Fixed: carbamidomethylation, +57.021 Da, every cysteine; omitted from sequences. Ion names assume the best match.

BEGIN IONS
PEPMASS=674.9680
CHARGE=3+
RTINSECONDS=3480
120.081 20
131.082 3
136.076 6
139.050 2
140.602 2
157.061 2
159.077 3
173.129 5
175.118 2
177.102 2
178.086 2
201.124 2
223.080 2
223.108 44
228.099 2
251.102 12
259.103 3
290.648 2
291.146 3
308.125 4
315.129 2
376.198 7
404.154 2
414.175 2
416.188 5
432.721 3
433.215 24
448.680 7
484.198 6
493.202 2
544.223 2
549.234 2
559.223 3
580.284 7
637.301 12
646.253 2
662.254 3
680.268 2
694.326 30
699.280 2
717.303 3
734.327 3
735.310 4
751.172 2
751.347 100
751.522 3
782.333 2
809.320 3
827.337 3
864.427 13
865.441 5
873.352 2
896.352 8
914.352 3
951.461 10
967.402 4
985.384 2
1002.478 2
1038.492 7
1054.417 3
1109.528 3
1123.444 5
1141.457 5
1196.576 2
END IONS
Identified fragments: 175.12 (y1) | 376.20 (y4) | 433.22 (y5) | 580.28 (y6) | 290.65 (y6++) | 637.30 (y7) | 694.33 (y8) | 751.35 (y9) | 864.43 (y10) | 432.72 (y10++) | 951.46 (y11) | 1038.49 (y12) | 1109.53 (y13) | 1196.58 (y14) | 251.10 (b2) | 308.13 (b3) | 680.27 (b9) | 827.34 (b10) | 914.35 (b11) | 985.38 (b12) | 416.19 (y5-NH3) | 734.33 (y9-NH3) | 404.15 (b5-H2O) | 662.25 (b9-H2O) | 809.32 (b10-H2O) | 896.35 (b11-H2O) | 967.40 (b12-H2O) | 1054.42 (b13-H2O) | 1141.46 (b14-H2O) | 223.11 (a2) | 131.08 (internal-SA-CO) | 159.08 (internal-SA) | 173.13 (internal-SL-CO) | 201.12 (internal-SL) | 259.10 (internal-GGGS) | 120.08 (Imm-F) | 136.08 (Imm-Y)
Leading candidate: SYGGGSGGGFSASSLGGGFGGGSR (prob. 99%)
Modified residues: none | Chemical formula: C84H123N27O32 | Calculated monoisotopic mass: 2021.8827 Da | Precursor mass error: -0.3 ppm | Intensity explained: 83% | Backbone bonds with an ion: 15 of 23 | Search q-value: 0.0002 | From protein: Keratin, type I cytoskeletal 9 (KRT9, P35527) | Organism: Homo sapiens | Measured neutral mass: 2021.882 Da | Order taken from the database: S1-Y2, G4-G9, G21-S23

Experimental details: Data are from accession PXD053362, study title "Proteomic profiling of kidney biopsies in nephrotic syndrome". Sample organism: Homo sapiens. Conditions of this sample: material: laser-microdissected kidney biopsy tissue (FFPE); clinical group: idiopathic nephrotic syndrome. Digestion enzyme: trypsin. MS2 spectra: HCD, acquired on Orbitrap Exploris 480.